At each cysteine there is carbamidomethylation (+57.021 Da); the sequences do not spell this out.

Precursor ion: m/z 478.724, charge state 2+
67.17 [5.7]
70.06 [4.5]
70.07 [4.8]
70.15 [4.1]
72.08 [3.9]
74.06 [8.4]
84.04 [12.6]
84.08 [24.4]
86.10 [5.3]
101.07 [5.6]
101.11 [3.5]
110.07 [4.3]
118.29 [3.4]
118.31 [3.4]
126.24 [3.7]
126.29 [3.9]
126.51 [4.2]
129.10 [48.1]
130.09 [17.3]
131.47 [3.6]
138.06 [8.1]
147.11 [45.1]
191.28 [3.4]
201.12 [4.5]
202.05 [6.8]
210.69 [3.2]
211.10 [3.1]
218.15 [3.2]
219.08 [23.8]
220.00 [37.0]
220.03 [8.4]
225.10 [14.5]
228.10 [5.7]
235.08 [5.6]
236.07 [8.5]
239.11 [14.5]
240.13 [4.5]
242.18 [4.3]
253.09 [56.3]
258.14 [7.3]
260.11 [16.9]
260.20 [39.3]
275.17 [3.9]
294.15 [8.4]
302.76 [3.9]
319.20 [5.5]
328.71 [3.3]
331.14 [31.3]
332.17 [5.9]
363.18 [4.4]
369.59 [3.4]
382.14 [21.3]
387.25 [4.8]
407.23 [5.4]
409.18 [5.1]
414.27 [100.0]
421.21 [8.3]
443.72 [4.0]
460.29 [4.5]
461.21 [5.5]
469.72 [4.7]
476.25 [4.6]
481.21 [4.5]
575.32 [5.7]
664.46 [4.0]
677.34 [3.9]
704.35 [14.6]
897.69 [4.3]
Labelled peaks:
* 253.09 = b2
* 129.10 = y1-H2O
* 147.11 = y1
* 84.08 = immonium K-NH3
* 382.14 = b3
* 130.09 = y1-NH3
* 704.35 = y6
* 225.10 = a2
* 84.04 = immonium E-H2O
* 421.21 = y7++
* 258.14 = y2-NH3
* 575.32 = y5
* 101.07 = immonium Q
* 235.08 = b2-H2O
* 469.72 = precursor-H2O++
* 476.25 = y4
* 481.21 = b4
* 110.07 = immonium H
* 72.08 = immonium V
* 275.17 = y2
* 101.11 = immonium K
Peptide matches:
- DHEVNSQK, 0.99
Calculated monoisotopic mass: 955.4359 Da; Share of listed intensity explained: 41%; Cleavages seen: 6 of 7; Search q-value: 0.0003; Residues the ladder does not order: N5-S6

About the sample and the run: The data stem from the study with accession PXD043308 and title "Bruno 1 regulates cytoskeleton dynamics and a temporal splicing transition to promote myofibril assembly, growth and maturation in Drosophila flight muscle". Sample from Drosophila melanogaster. Protein cleavage by trypsin. For these measurements the instrument was Q Exactive HF and fragmentation was done by HCD.